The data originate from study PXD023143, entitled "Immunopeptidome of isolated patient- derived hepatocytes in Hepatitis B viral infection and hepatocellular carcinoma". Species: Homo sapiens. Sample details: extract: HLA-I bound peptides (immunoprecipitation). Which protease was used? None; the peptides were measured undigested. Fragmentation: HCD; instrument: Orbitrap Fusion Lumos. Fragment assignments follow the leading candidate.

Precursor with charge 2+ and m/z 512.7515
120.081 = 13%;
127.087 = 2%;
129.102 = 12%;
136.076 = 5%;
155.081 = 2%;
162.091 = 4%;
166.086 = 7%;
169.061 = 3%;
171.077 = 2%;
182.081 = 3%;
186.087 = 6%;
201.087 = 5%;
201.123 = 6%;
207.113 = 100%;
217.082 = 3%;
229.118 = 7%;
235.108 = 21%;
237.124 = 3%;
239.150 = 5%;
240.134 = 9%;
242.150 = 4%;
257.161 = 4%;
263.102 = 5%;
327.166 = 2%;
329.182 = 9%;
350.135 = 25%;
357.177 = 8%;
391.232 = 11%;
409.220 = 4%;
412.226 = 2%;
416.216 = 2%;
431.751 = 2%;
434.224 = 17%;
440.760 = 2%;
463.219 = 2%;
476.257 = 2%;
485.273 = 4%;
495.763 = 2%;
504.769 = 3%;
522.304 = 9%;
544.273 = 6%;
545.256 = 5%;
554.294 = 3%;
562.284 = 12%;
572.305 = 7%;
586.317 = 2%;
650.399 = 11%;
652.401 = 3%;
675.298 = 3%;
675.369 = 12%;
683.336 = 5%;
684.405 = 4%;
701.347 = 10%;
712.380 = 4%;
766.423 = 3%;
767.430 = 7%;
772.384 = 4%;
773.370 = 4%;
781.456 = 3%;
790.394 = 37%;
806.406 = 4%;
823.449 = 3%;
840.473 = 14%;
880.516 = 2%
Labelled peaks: 120.081 F immonium, 201.087 y2-H2O, 201.123 internal DL-CO, 207.113 a2, 217.082 internal SE, 229.118 internal DL, 235.108 b2, 242.150 internal LQ, 257.161 internal QK, 263.102 internal FD, 329.182 y6-H2O^2+, 350.135 b3, 357.177 internal DLQ, 416.216 y4-H2O, 434.224 y4, 463.219 b4, 485.273 internal DLQK, 544.273 y5-H2O, 545.256 y5-NH3, 562.284 y5, 675.369 y6, 772.384 y7-H2O, 773.370 y7-NH3, 790.394 y7, 806.406 b7
Call: SFDLQKSEA - very strong, 99%
Mods: none; Chemical formula: C44H69N11O17; Calculated mass: 1023.4873 Da; Cleavages seen: 5 of 8; Protein's organism: Homo sapiens; Stretches of unproven order: S1-F2, K6-S7, E8-A9